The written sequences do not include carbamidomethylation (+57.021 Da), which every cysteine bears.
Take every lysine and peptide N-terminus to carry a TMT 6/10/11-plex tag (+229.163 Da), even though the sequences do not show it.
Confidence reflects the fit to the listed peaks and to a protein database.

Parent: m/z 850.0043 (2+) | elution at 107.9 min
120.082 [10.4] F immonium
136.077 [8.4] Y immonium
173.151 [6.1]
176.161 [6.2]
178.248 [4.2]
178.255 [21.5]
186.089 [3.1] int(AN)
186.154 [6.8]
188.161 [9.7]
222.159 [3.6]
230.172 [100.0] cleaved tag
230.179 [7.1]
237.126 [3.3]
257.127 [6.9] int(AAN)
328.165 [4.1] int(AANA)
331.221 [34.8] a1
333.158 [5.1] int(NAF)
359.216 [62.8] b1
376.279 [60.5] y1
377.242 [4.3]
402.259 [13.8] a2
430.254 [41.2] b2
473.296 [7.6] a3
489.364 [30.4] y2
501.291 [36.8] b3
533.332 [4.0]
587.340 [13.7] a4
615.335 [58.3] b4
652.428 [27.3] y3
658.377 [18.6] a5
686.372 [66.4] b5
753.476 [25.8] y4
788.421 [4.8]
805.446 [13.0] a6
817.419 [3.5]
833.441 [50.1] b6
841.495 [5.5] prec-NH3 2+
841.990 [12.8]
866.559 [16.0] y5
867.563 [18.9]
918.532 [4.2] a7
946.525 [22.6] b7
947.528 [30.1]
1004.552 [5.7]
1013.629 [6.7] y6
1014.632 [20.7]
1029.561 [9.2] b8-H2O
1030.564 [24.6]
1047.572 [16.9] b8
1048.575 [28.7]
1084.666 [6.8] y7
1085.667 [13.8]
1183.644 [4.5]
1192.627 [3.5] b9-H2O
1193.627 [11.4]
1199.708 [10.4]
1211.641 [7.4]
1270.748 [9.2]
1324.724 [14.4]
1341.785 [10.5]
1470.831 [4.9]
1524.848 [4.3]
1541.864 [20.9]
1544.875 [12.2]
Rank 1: EAANAFLTYLK (confident)
PTMs: only the fixed ones | Elemental formula: C74[13C]8H129N15[15N]2O21 | Theoretical neutral mass: 1697.9758 Da | Error: +10.7 ppm | Explained intensity: 69% | Backbone bonds with an ion: 10 of 10 | Observed mass: 1697.994 Da

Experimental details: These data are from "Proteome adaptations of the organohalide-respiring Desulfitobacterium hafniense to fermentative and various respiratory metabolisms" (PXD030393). The sample was prepared from Desulfitobacterium hafniense DCB-2. The digestion used trypsin. How were the spectra acquired? On Orbitrap Fusion Lumos, using HCD.